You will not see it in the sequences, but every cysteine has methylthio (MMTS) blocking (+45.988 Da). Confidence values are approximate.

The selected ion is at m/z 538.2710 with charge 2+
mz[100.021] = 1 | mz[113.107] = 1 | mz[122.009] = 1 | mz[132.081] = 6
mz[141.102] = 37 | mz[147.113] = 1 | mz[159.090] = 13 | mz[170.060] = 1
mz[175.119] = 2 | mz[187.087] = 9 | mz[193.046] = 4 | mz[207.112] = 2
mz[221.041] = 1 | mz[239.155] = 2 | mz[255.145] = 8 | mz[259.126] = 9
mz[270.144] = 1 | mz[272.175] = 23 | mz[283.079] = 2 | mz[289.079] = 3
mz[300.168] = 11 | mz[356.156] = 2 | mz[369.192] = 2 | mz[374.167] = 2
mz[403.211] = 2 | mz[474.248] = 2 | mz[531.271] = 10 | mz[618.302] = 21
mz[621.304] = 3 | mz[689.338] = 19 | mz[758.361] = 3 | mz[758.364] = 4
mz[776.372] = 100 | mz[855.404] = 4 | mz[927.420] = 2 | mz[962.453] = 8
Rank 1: LWSASGAMPR
Reliability: near certain
Mods: none | Formula: C47H74N14O13S | Theoretical neutral mass: 1074.5280 Da | Precursor error: -0.6 ppm | Observed mass: 1074.527 Da | Order taken from the database: none
Assigned peaks:
mz[100.021] = 1 (?) | mz[113.107] = 1 (?) | mz[122.009] = 1 (?) | mz[132.081] = 6 (?)
mz[141.102] = 37 (?) | mz[147.113] = 1 (?) | mz[159.090] = 13 (W immonium) | mz[170.060] = 1 (?)
mz[175.119] = 2 (y(1)+) | mz[187.087] = 9 (?) | mz[193.046] = 4 (?) | mz[207.112] = 2 (?)
mz[221.041] = 1 (?) | mz[239.155] = 2 (?) | mz[255.145] = 8 (y(2)-NH3+) | mz[259.126] = 9 (?)
mz[270.144] = 1 (?) | mz[272.175] = 23 (y(2)+) | mz[283.079] = 2 (?) | mz[289.079] = 3 (?)
mz[300.168] = 11 (b(2)+) | mz[356.156] = 2 (?) | mz[369.192] = 2 (b(3)-H2O+) | mz[374.167] = 2 (?)
mz[403.211] = 2 (y(3)+) | mz[474.248] = 2 (y(4)+) | mz[531.271] = 10 (y(5)+) | mz[618.302] = 21 (y(6)+)
mz[621.304] = 3 (?) | mz[689.338] = 19 (y(7)+) | mz[758.361] = 3 (y(8)-H2O+) | mz[758.364] = 4 (?)
mz[776.372] = 100 (y(8)+) | mz[855.404] = 4 (?) | mz[927.420] = 2 (?) | mz[962.453] = 8 (y(9)+)

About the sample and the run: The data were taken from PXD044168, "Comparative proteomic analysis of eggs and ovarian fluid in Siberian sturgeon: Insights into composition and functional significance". Species of origin: Acipenser baerii. Comparative proteomic study of eggs and ovarian fluid collected from the same five hormonally stimulated Siberian sturgeon females in the spawning season. The aim was to characterise the protein composition of both materials and identify differentially abundant proteins and their functions. The peptides result from digestion with trypsin. Instrument | Orbitrap Exploris 480.